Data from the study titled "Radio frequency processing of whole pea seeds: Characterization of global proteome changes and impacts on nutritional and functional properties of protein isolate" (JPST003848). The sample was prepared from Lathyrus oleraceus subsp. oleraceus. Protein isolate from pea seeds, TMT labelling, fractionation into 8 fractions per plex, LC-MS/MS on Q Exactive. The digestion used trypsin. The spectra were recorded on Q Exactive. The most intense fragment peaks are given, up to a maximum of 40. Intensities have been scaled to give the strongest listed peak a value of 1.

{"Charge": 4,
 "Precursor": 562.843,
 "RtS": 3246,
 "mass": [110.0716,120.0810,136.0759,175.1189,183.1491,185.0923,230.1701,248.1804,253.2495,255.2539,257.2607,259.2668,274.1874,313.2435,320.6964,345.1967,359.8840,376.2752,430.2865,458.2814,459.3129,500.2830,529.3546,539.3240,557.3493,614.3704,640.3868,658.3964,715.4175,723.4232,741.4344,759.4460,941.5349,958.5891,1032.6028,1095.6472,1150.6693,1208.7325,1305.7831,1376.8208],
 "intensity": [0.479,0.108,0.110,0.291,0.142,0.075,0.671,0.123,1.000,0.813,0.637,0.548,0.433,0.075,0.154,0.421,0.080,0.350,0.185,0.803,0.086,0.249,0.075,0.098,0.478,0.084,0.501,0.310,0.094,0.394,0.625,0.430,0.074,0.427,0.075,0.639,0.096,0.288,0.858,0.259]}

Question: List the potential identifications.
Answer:
  [TMT6plex]-DLVTTLAPLHTK[TMT6plex]PEVR (confidence 99%)

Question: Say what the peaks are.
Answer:
y(1) 175.1189
y(2) 274.1874
y(4) 500.2830
y(6) 958.5891
y(7) 1095.6472
y(8) 1208.7325
y(9) 1305.7831
y(10) 1376.8208
b(1) 345.1967
b(2) 458.2814
b(3) 557.3493
b(4) 658.3964
b(5) 759.4460
y(7)-H2O^2 539.3240
b(4)-H2O 640.3868
b(5)-H2O 741.4344
a(2) 430.2865
a(3) 529.3546
internal TK[TMT6plex] 459.3129
imm H 110.0716
intact tag 230.1701

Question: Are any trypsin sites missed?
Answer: There are none.

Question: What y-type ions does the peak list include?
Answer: y1, y2, y4, y6, y7, y8, y9 and y10.

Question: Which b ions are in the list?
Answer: b1, b2, b3, b4 and b5.

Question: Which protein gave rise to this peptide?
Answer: non-specific serine/threonine protein kinase (KIW84_020032, A0A9D5B219, Pisum sativum), residues 315 to 330.